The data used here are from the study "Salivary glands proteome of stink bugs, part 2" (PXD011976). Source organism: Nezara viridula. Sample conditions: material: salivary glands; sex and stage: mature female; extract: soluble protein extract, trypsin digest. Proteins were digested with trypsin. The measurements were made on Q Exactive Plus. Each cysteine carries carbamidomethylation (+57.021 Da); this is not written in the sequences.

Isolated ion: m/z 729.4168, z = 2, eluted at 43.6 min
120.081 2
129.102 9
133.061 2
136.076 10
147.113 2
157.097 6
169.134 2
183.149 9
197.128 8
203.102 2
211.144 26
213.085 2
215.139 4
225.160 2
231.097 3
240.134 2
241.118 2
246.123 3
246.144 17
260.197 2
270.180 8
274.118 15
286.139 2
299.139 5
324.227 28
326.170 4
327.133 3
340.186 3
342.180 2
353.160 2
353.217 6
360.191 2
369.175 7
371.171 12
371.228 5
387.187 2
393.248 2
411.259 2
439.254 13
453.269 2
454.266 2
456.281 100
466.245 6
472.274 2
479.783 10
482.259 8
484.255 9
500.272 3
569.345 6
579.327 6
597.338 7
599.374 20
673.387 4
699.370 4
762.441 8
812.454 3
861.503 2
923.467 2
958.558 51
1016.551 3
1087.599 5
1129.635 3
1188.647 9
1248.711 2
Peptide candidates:
- GVLTEPVYPEILK | 99%
Mods: none
Monoisotopic mass: 1456.8177 Da
Error: +0.9 ppm
Matched intensity: 35%
Protein's organism: Nezara viridula
Neutral mass: 1456.819 Da
Assignments:
mz,ion
129.102,a2
136.076,Imm-Y
147.113,y1
157.097,b2
260.197,y2
270.180,b3
326.170,internal-EPV
340.186,internal-PEI
353.217,b4-H2O
360.191,internal-PVY
371.228,b4
453.269,internal-PEIL
472.274,a5
479.783,y8++
482.259,b5-H2O
500.272,b5
599.374,y5
699.370,internal-PVYPEI
762.441,y6
861.503,y7
958.558,y8
1087.599,y9
1188.647,y10